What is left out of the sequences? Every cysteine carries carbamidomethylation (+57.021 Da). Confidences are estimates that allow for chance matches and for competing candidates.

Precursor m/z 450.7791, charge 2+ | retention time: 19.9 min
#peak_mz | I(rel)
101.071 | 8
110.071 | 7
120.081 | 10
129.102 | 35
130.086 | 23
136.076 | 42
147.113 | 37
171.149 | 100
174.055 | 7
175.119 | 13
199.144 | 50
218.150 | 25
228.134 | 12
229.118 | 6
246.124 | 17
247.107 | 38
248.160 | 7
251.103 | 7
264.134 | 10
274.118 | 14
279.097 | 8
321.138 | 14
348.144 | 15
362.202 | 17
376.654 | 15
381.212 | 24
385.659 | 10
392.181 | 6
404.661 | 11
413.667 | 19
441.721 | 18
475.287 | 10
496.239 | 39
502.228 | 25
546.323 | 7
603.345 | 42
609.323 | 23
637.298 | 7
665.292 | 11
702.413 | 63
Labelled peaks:
a2: 171.15
y7: 702.41
b2: 199.14
y6: 603.35
y1: 147.11
y1-18: 129.10
y1-17: 130.09
y3: 362.20
LN internal: 228.13
y4: 475.29
y5: 546.32
y2: 248.16
Proposed sequence: VVVGALNTK, 99%
Mods: none | Chemical formula: C40H73N11O12 | Explained intensity: 47% | Backbone bonds with an ion: 7 of 8 | Protein match: coagulation factor Xa (f10.L, Q6PAG2) | Protein positions: 279-287 | Organism: Xenopus laevis

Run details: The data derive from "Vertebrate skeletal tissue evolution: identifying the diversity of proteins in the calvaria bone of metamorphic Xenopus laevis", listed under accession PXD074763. Source species: Xenopus laevis. The study characterises the protein composition of calvaria (frontoparietal) bone from metamorphic Xenopus laevis tadpoles, to compare variation between sister proteins produced by gene duplication. Bone matrix proteins were extracted sequentially with guanidine (E1) and then EDTA (E2) and analysed by shotgun proteomics. Sample details: material: calvaria bone (frontoparietal); time: stage NF60 (metamorphic tadpole). The peptides result from digestion with trypsin. Spectra were acquired by HCD fragmentation; the instrument was Q Exactive HF-X.